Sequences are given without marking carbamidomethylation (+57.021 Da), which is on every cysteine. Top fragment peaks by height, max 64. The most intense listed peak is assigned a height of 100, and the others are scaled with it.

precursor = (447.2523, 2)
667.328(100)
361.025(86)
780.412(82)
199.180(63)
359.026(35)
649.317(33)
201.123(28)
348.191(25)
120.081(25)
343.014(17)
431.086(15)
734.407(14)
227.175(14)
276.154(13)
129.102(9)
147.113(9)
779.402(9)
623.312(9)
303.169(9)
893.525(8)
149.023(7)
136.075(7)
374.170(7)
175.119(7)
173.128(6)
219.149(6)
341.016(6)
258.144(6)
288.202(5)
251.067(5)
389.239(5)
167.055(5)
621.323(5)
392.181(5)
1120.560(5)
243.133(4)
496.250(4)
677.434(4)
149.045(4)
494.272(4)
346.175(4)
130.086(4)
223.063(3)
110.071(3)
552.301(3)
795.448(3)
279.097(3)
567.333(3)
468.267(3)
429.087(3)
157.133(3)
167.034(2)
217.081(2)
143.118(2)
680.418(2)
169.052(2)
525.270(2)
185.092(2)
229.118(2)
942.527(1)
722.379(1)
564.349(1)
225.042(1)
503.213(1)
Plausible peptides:
1. LLS[Formyl]YLEK (low, 60%)
2. LIS[Formyl]YLEK (very low, 15%)
3. ILS[Formyl]YLEK (very low, 15%)
Neutral mass: 892.490 Da
Ion assignments for the leading candidate:
ion	m/z
y1-H2O	129.102
y1-NH3	130.086
Imm-Y	136.075
y1	147.113
a2	199.180
internal LS[Formyl]-CO	201.123
b2	227.175
internal LS[Formyl]	229.118
internal LE	243.133
y2-H2O	258.144
y2	276.154
internal S[Formyl]Y	279.097
internal LS[Formyl]Y-H2O	374.170
y3	389.239
internal LS[Formyl]Y	392.181
y4	552.301
y5-H2O	649.317
y5	667.328
y6	780.412

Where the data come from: Source species: Mus musculus. Sample conditions: material: CD4+ effector T cells; extract: Strep-Tactin affinity purification of PD-1 complexes. Proteins were cut into peptides with trypsin. Mass spectrometer used: Orbitrap Fusion Lumos. Where isotope peaks gave a fragment's charge, it was converted to its singly charged m/z.